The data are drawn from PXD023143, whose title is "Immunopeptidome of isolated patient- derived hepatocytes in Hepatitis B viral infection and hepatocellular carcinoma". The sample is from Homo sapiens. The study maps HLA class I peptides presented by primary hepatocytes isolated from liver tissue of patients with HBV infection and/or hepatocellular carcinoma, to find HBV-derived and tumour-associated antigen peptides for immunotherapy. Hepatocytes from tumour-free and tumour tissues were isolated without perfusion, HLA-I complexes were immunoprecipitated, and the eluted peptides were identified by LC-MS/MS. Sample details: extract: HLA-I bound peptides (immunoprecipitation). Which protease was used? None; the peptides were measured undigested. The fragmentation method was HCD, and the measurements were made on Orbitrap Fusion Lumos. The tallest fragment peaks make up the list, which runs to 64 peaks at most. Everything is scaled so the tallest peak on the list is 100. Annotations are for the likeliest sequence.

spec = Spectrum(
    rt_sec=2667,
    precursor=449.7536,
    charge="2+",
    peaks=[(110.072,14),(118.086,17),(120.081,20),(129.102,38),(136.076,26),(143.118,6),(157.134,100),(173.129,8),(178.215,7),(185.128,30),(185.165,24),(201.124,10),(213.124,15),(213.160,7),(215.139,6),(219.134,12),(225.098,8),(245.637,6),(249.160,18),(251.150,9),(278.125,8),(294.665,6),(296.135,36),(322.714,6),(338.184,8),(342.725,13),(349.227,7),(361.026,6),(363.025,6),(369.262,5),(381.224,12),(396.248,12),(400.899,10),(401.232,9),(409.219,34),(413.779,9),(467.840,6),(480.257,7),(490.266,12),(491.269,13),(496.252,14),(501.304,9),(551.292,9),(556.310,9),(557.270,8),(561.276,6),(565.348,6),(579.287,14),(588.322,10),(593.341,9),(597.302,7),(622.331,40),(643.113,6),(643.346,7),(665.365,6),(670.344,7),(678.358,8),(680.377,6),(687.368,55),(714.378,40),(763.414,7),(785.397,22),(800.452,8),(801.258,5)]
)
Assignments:
118.086	y_1 +V
219.134	y_2 +T
556.310	y_5 +HLS
643.346	y_6 +S
714.378	y_7 +A
185.128	b_2 +AL
480.257	b_5 +ASH
593.341	b_6 +L
680.377	b_7 +S
201.124	y_2-H2O
763.414	b_8-H2O
157.134	a_2
565.348	a_6
278.125	int(ASH-H2O)
296.135	int(ASH)
338.184	int(SHL)
409.219	int(LASH)
110.072	immonium H
Suggested sequence: ALASHLSTV [99%]
Modified residues: none
Molecular formula: C39H67N11O13
Share of listed intensity explained: 39%
Cleavages seen: 7 of 8
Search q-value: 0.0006